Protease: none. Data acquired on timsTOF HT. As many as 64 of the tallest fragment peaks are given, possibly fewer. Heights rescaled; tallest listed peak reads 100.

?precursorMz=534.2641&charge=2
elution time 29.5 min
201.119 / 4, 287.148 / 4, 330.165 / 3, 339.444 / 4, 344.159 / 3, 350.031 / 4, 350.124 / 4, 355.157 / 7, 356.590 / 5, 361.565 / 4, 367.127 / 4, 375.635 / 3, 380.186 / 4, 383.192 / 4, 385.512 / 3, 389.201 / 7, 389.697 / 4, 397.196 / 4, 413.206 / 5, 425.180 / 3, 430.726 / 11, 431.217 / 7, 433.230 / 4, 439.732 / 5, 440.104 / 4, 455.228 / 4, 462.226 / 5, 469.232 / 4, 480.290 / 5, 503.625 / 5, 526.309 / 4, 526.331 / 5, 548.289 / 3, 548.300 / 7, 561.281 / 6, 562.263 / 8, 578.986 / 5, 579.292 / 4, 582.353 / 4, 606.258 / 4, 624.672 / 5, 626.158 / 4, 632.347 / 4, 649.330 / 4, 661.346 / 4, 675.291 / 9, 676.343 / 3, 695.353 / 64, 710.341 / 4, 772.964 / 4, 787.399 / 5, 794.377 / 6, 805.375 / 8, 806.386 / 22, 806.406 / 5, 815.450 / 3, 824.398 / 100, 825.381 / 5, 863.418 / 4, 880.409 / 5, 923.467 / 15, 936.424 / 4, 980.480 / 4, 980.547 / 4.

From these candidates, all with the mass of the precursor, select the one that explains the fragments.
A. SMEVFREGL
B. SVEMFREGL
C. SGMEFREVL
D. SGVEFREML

D: SGVEFREML. Series b and y, matched ions: 2 for A, 2 for B, 3 for C and 8 for D.

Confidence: very strong
Annotated peaks:
824.398: y6
695.353: y5
806.386: y6-H2O
923.467: y7
805.375: b7
562.263: internal EFRE
355.157: b4-H2O
980.480: y8
936.424: b8
548.289: y4
676.343: b6
330.165: b6-NH3++